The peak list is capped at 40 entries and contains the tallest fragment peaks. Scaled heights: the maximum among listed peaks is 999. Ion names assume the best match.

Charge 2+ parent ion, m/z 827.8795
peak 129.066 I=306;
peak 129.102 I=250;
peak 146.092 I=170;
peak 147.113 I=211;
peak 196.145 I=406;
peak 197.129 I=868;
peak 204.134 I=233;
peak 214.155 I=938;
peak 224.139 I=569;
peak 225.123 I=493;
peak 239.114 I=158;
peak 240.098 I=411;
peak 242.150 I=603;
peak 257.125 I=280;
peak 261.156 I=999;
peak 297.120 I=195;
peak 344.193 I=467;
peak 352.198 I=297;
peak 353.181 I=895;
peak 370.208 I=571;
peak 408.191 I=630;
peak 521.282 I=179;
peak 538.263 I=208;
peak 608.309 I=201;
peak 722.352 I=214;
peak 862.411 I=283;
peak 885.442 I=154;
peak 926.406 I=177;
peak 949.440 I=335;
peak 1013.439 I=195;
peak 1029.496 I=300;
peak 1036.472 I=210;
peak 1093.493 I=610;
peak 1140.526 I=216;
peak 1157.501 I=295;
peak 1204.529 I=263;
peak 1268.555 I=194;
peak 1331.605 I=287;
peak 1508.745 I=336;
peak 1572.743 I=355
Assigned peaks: 147.113 (y(1)); 204.134 (y(2)); 261.156 (y(3)); 408.191 (y(4)); 608.309 (y(6)); 722.352 (y(7)); 926.406 (y(9)); 1013.439 (y(10)); 1157.501 (y(12)); 242.150 (b(2)); 370.208 (b(3)); 129.102 (y(1)-H2O); 344.193 (y(4)-CH4SO); 862.411 (y(9)-CH4SO); 949.440 (y(10)-CH4SO); 1036.472 (y(11)-CH4SO); 1093.493 (y(12)-CH4SO); 224.139 (b(2)-H2O); 225.123 (b(2)-NH3); 352.198 (b(3)-H2O); 353.181 (b(3)-NH3); 538.263 (b(5)-NH3); 214.155 (a(2)); 257.125 (int(QQ))
Top candidate: QLQQGSSGM(ox)NSLM(ox)GGK (firm)
PTMs: oxidation on M9 and oxidation on M13 | Molecular formula: C64H111N21O26S2 | Error: -0.4 ppm | Share of listed intensity explained: 68% | Cleavages seen: 11 of 15 | Protein: Signal recognition particle 54 kDa protein (LOC118275903, A0A2H1W1X2) | Organism: Spodoptera frugiperda | Measured neutral mass: 1653.744 Da

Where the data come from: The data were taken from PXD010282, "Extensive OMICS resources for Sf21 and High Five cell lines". The study's record names Spodoptera frugiperda and Trichoplusia ni. Conditions of this sample: strain: Sf21; material: cells; extract: tryptic peptides, high pH reversed-phase prefractionated; method: MaxQuant Andromeda peak list, HCD FTMS. Proteins were digested with trypsin. Processing: isotope clusters collapsed and converted to charge 1; other peaks left as measured.